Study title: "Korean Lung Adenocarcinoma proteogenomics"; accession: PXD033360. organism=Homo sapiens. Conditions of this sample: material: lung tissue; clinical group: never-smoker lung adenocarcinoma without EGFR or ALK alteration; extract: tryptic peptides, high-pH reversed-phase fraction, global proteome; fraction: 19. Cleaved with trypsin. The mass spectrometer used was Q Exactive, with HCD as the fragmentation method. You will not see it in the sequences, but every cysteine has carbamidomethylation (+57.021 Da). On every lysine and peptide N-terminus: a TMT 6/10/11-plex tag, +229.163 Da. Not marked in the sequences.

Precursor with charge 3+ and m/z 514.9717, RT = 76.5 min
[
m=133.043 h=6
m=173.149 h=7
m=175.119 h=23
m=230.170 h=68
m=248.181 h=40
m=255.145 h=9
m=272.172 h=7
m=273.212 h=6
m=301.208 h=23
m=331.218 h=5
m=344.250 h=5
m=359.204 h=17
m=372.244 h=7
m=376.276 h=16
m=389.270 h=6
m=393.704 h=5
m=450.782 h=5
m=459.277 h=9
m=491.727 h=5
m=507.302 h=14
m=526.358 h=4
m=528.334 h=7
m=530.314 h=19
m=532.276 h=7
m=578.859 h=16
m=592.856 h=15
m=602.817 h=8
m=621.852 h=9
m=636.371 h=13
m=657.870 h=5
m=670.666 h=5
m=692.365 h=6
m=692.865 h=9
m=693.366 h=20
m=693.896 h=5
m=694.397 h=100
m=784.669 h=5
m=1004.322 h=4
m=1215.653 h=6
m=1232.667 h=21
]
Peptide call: AASAPAKESPR
Confidence: 99%
Modified residues: only the fixed ones | Formula: C61[13C]8H117N17[15N]2O20 | Calculated mass: 1541.8931 Da | Precursor mass error: +0.1 ppm | Explained intensity: 45% | Cleavages seen: 8 of 10 | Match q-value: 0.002 | Protein match: Treacle protein (TCOF1, Q13428) | Organism: Homo sapiens
Fragment ions: 175.119 y1; 272.172 y2; 359.204 y3; 507.302 y7++; 621.852 y10++; 301.208 b1; 372.244 b2; 459.277 b3; 530.314 b4; 528.334 b7++; 592.856 b8++; 636.371 b9++; 255.145 y2-NH3; 273.212 a1; 344.250 a2; 526.358 internal PAK; 230.170 tag ion